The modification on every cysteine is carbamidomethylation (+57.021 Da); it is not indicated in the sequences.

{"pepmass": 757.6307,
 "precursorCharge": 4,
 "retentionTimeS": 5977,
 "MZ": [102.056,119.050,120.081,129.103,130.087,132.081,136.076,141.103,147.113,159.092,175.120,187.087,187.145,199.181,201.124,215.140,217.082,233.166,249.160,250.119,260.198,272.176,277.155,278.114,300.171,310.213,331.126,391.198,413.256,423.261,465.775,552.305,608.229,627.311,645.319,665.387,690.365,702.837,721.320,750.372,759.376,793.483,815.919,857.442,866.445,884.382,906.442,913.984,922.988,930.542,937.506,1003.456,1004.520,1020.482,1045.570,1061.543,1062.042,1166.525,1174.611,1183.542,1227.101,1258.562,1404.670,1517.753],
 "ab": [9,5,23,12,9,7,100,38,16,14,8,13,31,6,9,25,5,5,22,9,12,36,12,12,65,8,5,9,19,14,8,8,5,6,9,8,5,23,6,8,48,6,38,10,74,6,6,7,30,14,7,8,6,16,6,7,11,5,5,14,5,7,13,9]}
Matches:
* LWLYNSENYLTLLDDEDHKLEYLK: confident
PTMs: none; Chemical formula: C140H207N31O44; Theoretical neutral mass: 3026.4913 Da; Precursor error: +0.8 ppm; Explained intensity: 84%; Bonds covered: 20 of 23; Species: Homo sapiens; Order not fixed by the main ion series: L1-W2, Y4-N5, S6-E7
Peak assignments: 147.113 y1 | 260.198 y2 | 423.261 y3 | 552.305 y4 | 665.387 y5 | 793.483 y6 | 930.542 y7 | 465.775 y7^2+ | 1045.570 y8 | 1174.611 y9 | 645.319 y10^2+ | 1404.670 y11 | 702.837 y11^2+ | 1517.753 y12 | 759.376 y12^2+ | 815.919 y13^2+ | 866.445 y14^2+ | 922.988 y15^2+ | 1004.520 y16^2+ | 1061.543 y17^2+ | 300.171 b2 | 413.256 b3 | 690.365 b5 | 906.442 b7 | 1020.482 b8 | 1183.542 b9 | 129.103 y1-18 | 130.087 y1-17 | 750.372 y12-18^2+ | 857.442 y14-18^2+ | 913.984 y15-18^2+ | 1003.456 b8-17 | 1166.525 b9-17 | 272.176 a2 | 187.145 LT-28 internal | 215.140 LT internal | 217.082 SE internal | 249.160 LY-28 internal | 250.119 YN-28 internal | 277.155 LY internal | 278.114 YN internal | 331.126 NSE internal | 391.198 LYN internal | 102.056 imm. E | 136.076 imm. Y | 159.092 imm. W | 1062.042 y17^2+ M+1

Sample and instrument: Species: Homo sapiens. Recorded for this sample: material: kidney tissue; method: LC-MS/MS, Q Exactive HF. Digested with trypsin. Spectra were acquired by HCD fragmentation.